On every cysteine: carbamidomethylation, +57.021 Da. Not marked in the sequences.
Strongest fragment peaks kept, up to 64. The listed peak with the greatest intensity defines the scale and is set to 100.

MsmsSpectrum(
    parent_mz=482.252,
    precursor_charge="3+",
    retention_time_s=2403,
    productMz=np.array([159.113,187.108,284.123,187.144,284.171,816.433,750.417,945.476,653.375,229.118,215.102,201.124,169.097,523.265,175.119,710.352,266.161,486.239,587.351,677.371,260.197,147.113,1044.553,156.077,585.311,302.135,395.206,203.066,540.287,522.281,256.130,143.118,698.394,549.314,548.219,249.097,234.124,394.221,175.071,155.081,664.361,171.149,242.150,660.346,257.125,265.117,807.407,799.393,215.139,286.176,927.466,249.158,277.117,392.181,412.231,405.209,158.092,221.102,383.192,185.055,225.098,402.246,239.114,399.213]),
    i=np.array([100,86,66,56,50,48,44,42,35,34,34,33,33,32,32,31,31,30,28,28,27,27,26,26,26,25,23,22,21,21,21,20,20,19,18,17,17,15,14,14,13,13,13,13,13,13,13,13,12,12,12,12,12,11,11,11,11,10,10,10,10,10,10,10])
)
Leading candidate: VDSVVEYLQQHK (99%)
Molecular formula: C64H101N17O21; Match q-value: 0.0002; Organism: Madurella mycetomatis; Observed mass: 1443.734 Da; Order not shown by the fragments: V1-D2
Fragment ions: 147.11 -> y1, 187.11 -> a2, 215.10 -> b2, 266.16 -> y2-H2O, 284.12 -> b3-H2O, 284.17 -> y2, 286.18 -> int(SVV), 302.14 -> b3, 383.19 -> b4-H2O, 392.18 -> int(VEY), 394.22 -> y3-H2O, 395.21 -> y3-NH3, 412.23 -> y3, 522.28 -> y4-H2O, 523.27 -> y4-NH3, 540.29 -> y4, 653.38 -> y5, 816.43 -> y6, 927.47 -> y7-H2O, 945.48 -> y7, 1044.55 -> y8

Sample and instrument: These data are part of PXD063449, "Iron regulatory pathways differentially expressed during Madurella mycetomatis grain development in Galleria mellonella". The biological material was derived from Madurella mycetomatis. Sample conditions: strain: MM55; material: mycelia; treatment: iron limitation; time: 7 days; medium: iron-deplete yeast nitrogen base with glucose and glutamine, pH 6.5; extract: SDS lysate, FASP tryptic digest. Digestion: trypsin. Mass spectrometer: Q Exactive. Fragmentation method: HCD.